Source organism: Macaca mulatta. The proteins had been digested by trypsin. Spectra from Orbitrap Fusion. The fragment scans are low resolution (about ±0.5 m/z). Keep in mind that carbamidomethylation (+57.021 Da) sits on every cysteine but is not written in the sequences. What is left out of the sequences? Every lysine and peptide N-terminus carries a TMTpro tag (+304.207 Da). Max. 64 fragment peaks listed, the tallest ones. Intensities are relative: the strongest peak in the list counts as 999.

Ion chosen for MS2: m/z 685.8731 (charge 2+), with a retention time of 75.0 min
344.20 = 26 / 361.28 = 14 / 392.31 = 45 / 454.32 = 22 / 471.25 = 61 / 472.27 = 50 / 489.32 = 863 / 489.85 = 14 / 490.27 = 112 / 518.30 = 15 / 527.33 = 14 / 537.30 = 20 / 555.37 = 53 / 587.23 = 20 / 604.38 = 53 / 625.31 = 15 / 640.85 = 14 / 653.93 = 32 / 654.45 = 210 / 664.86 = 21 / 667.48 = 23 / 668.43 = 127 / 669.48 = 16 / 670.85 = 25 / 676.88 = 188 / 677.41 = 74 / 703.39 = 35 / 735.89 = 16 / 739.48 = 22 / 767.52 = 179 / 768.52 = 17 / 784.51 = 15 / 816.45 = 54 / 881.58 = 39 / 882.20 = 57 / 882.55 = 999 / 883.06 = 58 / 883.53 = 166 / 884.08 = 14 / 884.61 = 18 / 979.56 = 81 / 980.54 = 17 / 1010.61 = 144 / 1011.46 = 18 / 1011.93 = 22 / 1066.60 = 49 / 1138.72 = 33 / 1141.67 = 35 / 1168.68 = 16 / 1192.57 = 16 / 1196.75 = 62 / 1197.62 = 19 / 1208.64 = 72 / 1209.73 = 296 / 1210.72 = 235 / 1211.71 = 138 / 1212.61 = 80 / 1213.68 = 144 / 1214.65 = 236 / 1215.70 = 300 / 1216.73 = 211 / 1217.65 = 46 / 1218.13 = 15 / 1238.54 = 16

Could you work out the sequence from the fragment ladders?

At charge 2+, a precursor m/z of 685.8731 gives a neutral mass of 1369.732 Da.

y ladder, read from the C-terminal end, beginning with water plus a proton (19.018):
y2 361.28: +342.26 = a gap that fits R + W (order open)
y3 489.32: +128.04 = Q
y4 604.38: +115.06 = D
y5 703.39: +99.01 = V
y6 816.45: +113.06 = L/I
y7 979.56: +163.11 = Y
Difference between MH+ and the last y ion: 391.18 = S with the terminal +304.21

b series read N-terminus first; origin at a proton (1.007):
b1 392.31: +391.30 = S with the terminal +304.21
b2 555.37: +163.06 = Y
b3 668.43: +113.06 = L/I
b4 767.52: +99.09 = V
b5 882.55: +115.03 = D
b6 1010.61: +128.06 = Q
b7 1196.75: +186.14 = W
Going from the last b ion to the whole peptide (MH+ minus water): 155.98 = R

Calculated mass 1369.731 Da; matched peptide SYLVDQWR. The ladders do not distinguish L from I.

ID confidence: near certain, 99%
Peak labels:
344.20	y2-NH3
361.28	y2
392.31	b1
471.25	y3-H2O
489.32	y3
537.30	b2-H2O
555.37	b2
604.38	y4
668.43	b3
669.48	b3 13C
676.88	parent-H2O++
703.39	y5
739.48	a4
767.52	b4
768.52	b4 13C
816.45	y6
882.55	b5
979.56	y7
980.54	y7 13C
1010.61	b6
1011.46	b6 13C
1196.75	b7
1197.62	b7 13C